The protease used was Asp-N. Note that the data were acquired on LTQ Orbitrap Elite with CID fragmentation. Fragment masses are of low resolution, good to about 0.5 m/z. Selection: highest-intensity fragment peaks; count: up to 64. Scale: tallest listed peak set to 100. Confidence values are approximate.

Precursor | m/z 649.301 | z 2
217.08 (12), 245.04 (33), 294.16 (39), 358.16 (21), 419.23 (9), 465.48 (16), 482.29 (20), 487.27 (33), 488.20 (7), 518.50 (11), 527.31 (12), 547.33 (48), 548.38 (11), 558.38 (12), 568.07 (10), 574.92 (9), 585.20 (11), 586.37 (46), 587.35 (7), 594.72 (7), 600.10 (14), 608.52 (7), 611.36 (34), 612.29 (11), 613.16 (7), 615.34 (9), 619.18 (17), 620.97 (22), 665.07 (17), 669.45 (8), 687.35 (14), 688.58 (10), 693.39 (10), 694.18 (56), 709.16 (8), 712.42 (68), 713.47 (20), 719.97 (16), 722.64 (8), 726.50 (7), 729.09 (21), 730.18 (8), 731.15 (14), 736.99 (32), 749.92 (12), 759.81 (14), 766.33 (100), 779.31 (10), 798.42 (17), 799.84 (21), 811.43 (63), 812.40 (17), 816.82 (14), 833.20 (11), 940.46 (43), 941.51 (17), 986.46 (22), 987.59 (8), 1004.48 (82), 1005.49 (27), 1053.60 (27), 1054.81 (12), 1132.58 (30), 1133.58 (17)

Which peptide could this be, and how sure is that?
DELEVTEGMKF
ID confidence: 99%

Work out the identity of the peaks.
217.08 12 a2
245.04 33 b2
294.16 39 y2
358.16 21 b3
419.23 9 n/a
465.48 16 n/a
482.29 20 y4
487.27 33 b4
488.20 7 b4 iso1
518.50 11 n/a
527.31 12 y9^2+
547.33 48 n/a
548.38 11 n/a
558.38 12 n/a
568.07 10 n/a
574.92 9 n/a
585.20 11 n/a
586.37 46 b5
587.35 7 b5 iso1
594.72 7 n/a
600.10 14 n/a
608.52 7 n/a
611.36 34 y5
612.29 11 y5 iso1
613.16 7 n/a
615.34 9 n/a
619.18 17 n/a
620.97 22 n/a
665.07 17 n/a
669.45 8 b6-H2O
687.35 14 b6
688.58 10 n/a
693.39 10 n/a
694.18 56 n/a
709.16 8 n/a
712.42 68 y6
713.47 20 y6 iso1
719.97 16 n/a
722.64 8 n/a
726.50 7 n/a
729.09 21 n/a
730.18 8 n/a
731.15 14 n/a
736.99 32 n/a
749.92 12 n/a
759.81 14 n/a
766.33 100 n/a
779.31 10 n/a
798.42 17 b7-H2O
799.84 21 n/a
811.43 63 y7
812.40 17 y7 iso1
816.82 14 n/a
833.20 11 n/a
940.46 43 y8
941.51 17 y8 iso1
986.46 22 b9-H2O
987.59 8 b9-H2O iso1
1004.48 82 b9
1005.49 27 b9 iso1
1053.60 27 y9
1054.81 12 n/a
1132.58 30 b10
1133.58 17 b10 iso1

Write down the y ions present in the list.
y2, y4, y5, y6, y7, y8 and y9.

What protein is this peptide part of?
Heat shock protein 60, mitochondrial (hsp60, Q09864), residues 216 to 226.

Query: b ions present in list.
b2, b3, b4, b5, b6, b9 and b10.

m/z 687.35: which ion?
Peak at m/z 687.35, assigned b6: the first 6 residues (DELEVT), charge 1+.